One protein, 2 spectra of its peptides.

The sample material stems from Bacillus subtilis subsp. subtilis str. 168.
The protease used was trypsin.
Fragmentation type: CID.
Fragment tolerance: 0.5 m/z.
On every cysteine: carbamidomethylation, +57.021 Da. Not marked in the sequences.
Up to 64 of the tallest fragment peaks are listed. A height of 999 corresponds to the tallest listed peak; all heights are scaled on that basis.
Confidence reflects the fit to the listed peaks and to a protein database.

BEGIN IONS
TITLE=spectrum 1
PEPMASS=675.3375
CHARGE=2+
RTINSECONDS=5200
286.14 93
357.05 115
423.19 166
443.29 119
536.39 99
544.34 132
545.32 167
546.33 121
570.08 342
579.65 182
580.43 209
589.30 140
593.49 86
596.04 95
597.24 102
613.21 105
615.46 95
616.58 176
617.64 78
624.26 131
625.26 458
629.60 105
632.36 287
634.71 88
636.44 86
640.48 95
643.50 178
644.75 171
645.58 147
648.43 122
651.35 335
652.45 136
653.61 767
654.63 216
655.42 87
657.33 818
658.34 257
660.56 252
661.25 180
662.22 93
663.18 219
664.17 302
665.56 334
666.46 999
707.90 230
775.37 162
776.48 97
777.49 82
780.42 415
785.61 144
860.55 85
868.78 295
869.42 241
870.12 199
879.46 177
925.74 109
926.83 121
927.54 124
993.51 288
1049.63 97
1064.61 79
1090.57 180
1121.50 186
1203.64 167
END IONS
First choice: [Carbamyl]-GQGANVEDLYIK
Confidence in the match: 0.90
Lower-ranked matches: none in contention
Assignments: 286.14 [b3+] | 357.05 [b4+] | 423.19 [y3+] | 536.39 [y4+] | 625.26 [y11++] | 651.35 [y5+] | 652.45 [y5+ isotope] | 666.46 [p-H2O++] | 780.42 [y6+] | 879.46 [y7+] | 927.54 [b9+] | 993.51 [y8+] | 1064.61 [y9+] | 1090.57 [b10+] | 1121.50 [y10+] | 1203.64 [b11+]

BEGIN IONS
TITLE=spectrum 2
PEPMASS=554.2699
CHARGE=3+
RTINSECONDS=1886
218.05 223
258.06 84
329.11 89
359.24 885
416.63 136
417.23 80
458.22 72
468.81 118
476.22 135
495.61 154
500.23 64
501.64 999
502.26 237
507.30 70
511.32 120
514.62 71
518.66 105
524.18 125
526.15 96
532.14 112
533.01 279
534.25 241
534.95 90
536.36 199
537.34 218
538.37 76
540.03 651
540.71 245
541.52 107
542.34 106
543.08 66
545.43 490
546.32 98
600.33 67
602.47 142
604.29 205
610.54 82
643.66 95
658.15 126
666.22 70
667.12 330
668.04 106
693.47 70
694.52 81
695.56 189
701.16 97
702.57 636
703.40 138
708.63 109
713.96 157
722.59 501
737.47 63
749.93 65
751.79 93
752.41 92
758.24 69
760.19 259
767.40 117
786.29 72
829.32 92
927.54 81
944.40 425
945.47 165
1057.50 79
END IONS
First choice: [Carbamyl]-DVAEKQDDIKEEAK
Confidence in the match: 0.85
Lower-ranked matches: anything else - 0.15
Assignments: 218.05 [y2+] | 258.06 [b2+] | 329.11 [b3+] | 359.24 [y9+++ or y6++] | 416.63 [y7++] | 468.81 [y12+++] | 476.22 [y4+] | 501.64 [y13+++] | 602.47 [y10++] | 604.29 [y5+] | 667.12 [y11++] | 693.47 [y12-H2O++] | 702.57 [y12++] | 722.59 [b12++] | 751.79 [y13++] | 829.32 [b7+] | 944.40 [b8+] | 945.47 [b8+ isotope] | 1057.50 [b9+]

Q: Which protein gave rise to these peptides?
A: Glycine--tRNA ligase beta subunit (glyS, P54381).

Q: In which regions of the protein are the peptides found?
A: DVAEKQDDIKEEAK (60-73), GQGANVEDLYIK (97-108).

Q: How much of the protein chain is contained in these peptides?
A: 26 of 679 residues (4%).